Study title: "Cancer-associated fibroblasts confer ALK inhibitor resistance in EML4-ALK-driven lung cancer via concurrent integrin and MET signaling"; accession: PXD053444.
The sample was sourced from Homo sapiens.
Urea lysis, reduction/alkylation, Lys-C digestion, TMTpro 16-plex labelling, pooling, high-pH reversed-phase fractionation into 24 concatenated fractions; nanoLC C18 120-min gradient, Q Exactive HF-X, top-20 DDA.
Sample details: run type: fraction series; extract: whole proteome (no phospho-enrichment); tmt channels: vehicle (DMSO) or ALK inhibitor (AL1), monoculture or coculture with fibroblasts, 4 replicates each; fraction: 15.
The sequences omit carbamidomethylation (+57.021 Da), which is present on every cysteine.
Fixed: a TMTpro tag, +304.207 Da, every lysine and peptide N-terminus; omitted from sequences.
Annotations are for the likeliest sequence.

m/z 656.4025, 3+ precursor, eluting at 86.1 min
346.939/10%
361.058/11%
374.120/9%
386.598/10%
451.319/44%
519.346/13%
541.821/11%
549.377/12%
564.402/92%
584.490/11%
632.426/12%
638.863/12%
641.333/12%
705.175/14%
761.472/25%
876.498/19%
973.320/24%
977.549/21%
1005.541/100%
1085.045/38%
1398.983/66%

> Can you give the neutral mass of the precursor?
Applying (m/z − 1.00728) × 3 yields 1966.186 Da.

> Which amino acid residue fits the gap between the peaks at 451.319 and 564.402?
The residue mass of leucine or isoleucine (L/I) is 113.084, which matches the gap of 113.083.

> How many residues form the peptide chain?
12 residues in total.

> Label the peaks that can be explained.
y1 (451.319) | y2 (564.402) | b2 (519.346) | b3 (632.426) | b4 (761.472) | b5 (876.498) | b6 (1005.541) | a6 (977.549) | internal-EDE (374.120)

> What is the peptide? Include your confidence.
TLIEDEIATILK (high)

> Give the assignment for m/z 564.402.
For m/z 564.402, the assignment is y2: the last 2 residues (LK), charge 1+.

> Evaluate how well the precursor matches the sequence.
Since the calculated m/z is 656.4022, the error works out to +0.5 ppm.

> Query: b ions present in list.
b2, b3, b4, b5 and b6.